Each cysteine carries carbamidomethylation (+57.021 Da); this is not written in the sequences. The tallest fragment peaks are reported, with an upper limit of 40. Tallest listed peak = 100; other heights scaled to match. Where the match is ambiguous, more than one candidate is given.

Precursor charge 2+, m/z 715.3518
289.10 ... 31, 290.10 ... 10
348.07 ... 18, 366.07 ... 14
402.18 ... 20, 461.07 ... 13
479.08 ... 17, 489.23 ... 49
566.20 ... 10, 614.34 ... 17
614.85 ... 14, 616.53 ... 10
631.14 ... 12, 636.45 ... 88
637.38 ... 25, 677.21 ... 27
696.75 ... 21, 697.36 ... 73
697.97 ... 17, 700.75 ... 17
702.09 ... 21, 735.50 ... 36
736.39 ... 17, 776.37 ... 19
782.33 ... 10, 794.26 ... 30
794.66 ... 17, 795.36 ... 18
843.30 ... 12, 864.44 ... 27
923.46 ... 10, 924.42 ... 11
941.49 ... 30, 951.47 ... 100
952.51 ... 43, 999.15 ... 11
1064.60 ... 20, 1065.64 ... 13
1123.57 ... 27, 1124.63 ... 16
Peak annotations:
m/z 289.10: y3+ +GGR
m/z 402.18: y4+ +I
m/z 489.23: y5+ +S
m/z 636.45: y6+ +F
m/z 735.50: y7+ +V
m/z 864.44: y8+ +E
m/z 951.47: y9+ +S
m/z 1064.60: y10+ +L
m/z 614.34: y11++ +Y
m/z 366.07: b3+ +N(deam)SY
m/z 479.08: b4+ +L
m/z 566.20: b5+ +S
m/z 794.26: b7+ +EV
m/z 941.49: b8+ +F
m/z 348.07: b3-H2O+
m/z 461.07: b4-H2O+
m/z 677.21: b6-H2O+
m/z 776.37: b7-H2O+
m/z 923.46: b8-H2O+
m/z 924.42: b8-NH3+
m/z 1123.57: b10-H2O+
m/z 637.38: y6+ isotope
m/z 736.39: y7+ isotope
m/z 952.51: y9+ isotope
m/z 1065.64: y10+ isotope
m/z 1124.63: b10-H2O+ isotope
Candidate: N(deam)SYLSEVFSIGGR
Assignment confidence: secure, 98%
Modifications: deamidation on N1
Elemental formula: C63H96N16O22
Explained intensity: 74%
Bonds covered: 9 of 12
Source protein: MATH domain-containing protein (At3g20370, A0A384KW99)
Residues: 254-266
Organism: Arabidopsis thaliana
Precursor neutral mass: 1428.689 Da
Residues whose order the peaks leave open: N1-S2, G11-R13

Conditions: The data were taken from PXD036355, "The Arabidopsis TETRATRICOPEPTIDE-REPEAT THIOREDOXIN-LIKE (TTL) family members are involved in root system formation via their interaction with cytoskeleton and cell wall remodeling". Organism: Arabidopsis thaliana. Experimental condition: material: seedlings (2-week-old); extract: anti-GFP immunoprecipitate. Digestion was done with trypsin. Measured on Orbitrap Fusion. Fragment tolerance: 0.5 m/z.